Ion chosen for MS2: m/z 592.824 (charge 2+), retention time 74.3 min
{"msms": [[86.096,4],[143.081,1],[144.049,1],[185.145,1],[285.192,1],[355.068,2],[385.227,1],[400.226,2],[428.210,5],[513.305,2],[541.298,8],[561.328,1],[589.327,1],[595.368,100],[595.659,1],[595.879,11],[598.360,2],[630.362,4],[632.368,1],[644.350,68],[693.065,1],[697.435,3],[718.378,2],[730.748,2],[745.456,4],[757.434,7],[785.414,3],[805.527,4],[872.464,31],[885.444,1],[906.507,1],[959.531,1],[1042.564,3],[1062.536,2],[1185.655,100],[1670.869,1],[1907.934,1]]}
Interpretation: AAGIDIPFPQR
Reliability: 0.99
Mods: none
Chemical formula: C54H85N15O15
Matched intensity: 35%
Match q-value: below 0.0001
Assignments: y5 (644.350) | y7 (872.464) | b6 (541.298) | y6 (757.434) | b5 (428.210) | L/I immonium (86.096) | y9 (1042.564) | b8 (785.414) | a6 (513.305) | y3 (400.226) | b2 (143.081)

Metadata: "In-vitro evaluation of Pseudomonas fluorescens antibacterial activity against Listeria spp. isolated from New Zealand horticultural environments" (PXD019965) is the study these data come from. Species sampled: Pseudomonas fluorescens. Sample details: material: cells; medium: BHI broth; time: 24 h growth; extract: whole-cell lysate, tryptic digest. The proteins had been digested by trypsin. Instrument used: TripleTOF 6600.